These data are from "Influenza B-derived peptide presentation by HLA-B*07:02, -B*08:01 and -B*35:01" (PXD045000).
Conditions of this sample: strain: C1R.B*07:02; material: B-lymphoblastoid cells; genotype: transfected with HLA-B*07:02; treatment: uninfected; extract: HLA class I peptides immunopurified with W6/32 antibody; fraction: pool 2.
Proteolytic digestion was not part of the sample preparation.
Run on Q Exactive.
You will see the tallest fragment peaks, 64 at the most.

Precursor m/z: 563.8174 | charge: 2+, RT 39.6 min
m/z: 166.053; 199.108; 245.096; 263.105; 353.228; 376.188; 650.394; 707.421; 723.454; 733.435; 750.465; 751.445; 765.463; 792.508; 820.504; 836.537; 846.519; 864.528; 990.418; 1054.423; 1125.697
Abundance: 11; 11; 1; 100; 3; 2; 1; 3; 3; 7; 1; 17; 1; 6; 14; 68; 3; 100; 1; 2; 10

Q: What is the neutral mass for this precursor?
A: A neutral mass of 1125.620 Da follows from (m/z − 1.00728) × 2.

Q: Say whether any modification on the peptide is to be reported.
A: Affirmative: oxidation on M10.

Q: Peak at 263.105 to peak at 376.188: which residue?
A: The match is leucine or isoleucine (L/I): gap 113.083, residue mass 113.084.

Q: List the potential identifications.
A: VPRPLSTLPM[Oxidation]
Assignment confidence: very strong, 99%

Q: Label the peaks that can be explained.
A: 166.053 (y1), 263.105 (y2), 376.188 (y3), 353.228 (b3), 650.394 (b6), 751.445 (b7), 864.528 (b8), 199.108 (y2-CH4SO), 245.096 (y2-H2O), 733.435 (b7-H2O), 846.519 (b8-H2O), 723.454 (a7), 836.537 (a8)

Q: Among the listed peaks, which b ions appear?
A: b3, b6, b7 and b8.

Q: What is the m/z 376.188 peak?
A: That's y3 at m/z 376.188, in other words the last 3 residues (LPM), charge 1+.

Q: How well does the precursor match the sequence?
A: The computed m/z is 563.8181; the error is therefore -1.2 ppm.